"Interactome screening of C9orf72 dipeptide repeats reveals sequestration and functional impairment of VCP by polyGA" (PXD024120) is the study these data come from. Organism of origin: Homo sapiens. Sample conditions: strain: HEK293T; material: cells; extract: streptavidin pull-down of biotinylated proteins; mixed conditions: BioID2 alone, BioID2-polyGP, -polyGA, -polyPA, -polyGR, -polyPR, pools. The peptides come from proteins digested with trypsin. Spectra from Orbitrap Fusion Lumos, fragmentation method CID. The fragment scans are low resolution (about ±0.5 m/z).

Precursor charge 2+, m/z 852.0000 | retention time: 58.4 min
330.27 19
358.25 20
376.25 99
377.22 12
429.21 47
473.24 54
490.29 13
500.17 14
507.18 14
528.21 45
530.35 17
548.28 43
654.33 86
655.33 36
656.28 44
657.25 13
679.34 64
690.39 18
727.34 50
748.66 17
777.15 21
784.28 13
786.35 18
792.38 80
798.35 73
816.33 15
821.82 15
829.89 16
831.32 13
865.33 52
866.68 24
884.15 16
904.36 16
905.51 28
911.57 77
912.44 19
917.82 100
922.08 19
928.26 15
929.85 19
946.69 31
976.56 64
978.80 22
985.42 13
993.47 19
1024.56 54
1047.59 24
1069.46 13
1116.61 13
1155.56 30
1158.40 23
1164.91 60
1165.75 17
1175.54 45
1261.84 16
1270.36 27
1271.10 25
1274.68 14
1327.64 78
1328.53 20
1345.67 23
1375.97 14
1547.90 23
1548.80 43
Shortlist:
1. (+229.16)-GAAVQAAILMGDK(+229.16) - 99%
Theoretical neutral mass: 1701.9853 Da
Cleavages seen: 10 of 12
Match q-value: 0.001
Cleavage: one end was not made by the enzyme
Order not shown by the fragments: G1-A2, G11-D12
Explained peaks: 376.25 y1, 548.28 y3, 679.34 y4, 792.38 y5, 905.51 y6, 976.56 y7, 1047.59 y8, 1175.54 y9, 1274.68 y10, 1345.67 y11, 358.25 b2, 429.21 b3, 528.21 b4, 656.28 b5, 727.34 b6, 798.35 b7, 911.57 b8, 1024.56 b9, 1155.56 b10, 1327.64 b12, 473.24 y2-H2O, 330.27 a2, 500.17 a4, 377.22 y1 iso1, 657.25 b5 iso1, 912.44 b8 iso1, 1328.53 b12 iso1